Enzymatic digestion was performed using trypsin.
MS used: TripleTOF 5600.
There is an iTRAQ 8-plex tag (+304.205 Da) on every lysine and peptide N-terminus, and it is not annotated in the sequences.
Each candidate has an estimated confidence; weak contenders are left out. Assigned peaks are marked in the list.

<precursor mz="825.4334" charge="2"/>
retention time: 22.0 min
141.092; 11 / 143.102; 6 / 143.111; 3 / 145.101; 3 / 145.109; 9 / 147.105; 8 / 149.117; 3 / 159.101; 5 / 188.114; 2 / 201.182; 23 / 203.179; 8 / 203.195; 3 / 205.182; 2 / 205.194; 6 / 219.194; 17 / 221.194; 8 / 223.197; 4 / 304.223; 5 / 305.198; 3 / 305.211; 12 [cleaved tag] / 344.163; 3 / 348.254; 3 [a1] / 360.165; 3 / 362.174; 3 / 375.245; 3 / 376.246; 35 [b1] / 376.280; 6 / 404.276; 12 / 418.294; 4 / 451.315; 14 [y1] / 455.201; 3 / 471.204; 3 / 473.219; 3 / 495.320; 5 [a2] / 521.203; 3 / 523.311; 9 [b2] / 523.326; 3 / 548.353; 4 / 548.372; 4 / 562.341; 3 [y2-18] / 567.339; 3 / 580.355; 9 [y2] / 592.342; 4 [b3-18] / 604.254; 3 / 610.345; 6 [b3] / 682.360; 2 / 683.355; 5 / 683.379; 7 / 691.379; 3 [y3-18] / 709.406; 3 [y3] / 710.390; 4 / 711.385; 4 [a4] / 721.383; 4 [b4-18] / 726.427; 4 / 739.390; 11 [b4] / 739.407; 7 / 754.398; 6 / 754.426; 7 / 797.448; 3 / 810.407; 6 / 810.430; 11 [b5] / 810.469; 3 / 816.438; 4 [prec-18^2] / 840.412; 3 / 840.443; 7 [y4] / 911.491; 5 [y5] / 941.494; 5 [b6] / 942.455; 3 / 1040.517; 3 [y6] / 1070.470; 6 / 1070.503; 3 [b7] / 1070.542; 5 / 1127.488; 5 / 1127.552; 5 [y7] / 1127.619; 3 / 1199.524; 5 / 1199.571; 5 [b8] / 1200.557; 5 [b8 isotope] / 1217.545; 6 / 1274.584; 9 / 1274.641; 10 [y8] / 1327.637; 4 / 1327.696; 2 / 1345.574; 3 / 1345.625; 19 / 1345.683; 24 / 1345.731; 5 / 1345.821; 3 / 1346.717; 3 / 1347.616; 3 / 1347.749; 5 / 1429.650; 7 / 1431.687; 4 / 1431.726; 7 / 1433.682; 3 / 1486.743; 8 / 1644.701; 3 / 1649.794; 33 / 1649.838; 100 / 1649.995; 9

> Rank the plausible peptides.
AFSEAMEEK
ID confidence: confident